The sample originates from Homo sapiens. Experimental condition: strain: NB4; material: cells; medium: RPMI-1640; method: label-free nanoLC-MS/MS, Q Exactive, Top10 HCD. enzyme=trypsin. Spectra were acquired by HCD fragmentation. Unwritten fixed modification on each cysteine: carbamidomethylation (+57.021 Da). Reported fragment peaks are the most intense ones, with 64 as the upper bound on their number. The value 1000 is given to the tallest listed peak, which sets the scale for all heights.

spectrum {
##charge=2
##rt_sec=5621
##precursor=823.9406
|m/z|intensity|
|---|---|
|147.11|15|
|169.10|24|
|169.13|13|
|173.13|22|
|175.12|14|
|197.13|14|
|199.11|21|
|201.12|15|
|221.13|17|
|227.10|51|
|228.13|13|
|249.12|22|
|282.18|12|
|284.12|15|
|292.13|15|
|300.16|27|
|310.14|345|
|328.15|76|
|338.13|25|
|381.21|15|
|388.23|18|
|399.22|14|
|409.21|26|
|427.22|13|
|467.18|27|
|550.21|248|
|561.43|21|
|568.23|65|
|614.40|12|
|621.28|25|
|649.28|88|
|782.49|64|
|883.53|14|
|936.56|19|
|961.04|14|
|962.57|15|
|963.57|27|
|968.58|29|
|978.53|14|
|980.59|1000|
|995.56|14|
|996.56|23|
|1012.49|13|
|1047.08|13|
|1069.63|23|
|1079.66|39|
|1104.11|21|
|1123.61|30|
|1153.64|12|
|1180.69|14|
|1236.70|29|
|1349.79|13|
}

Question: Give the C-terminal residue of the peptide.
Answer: R, that is, arginine.

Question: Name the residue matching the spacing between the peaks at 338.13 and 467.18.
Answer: For a gap of 129.05, the match is glutamate (E), with residue mass 129.04.

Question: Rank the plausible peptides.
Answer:
1) (pyro)-QEPETVPTPALLNVR - confident, 99%

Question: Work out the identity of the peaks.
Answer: y_1 +R = 175.12, y_3 +NV = 388.23, y_5 +LL = 614.40, y_7 +PA = 782.49, y_8 +T = 883.53, y_9 +P = 980.59, y_10 +V = 1079.66, y_11 +T = 1180.69, b_3 +(pyro)-QEP = 338.13, b_4 +E = 467.18, b_5 +T = 568.23, y_9-H2O = 962.57, b_5-H2O = 550.21, b_6-H2O = 649.28, a_3 = 310.14, int. PA = 169.10, int. VP-CO = 169.13, int. TV-CO = 173.13, int. VP = 197.13, int. PT = 199.11, int. TV = 201.12, int. EP = 227.10, int. LN = 228.13, int. PAL = 282.18, int. PET = 328.15, int. TVPT = 399.22, int. PETV = 427.22

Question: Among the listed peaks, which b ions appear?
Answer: b3, b4 and b5.

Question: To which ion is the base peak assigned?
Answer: m/z 980.59 is y_9: the last 9 residues (PTPALLNVR), charge 1+.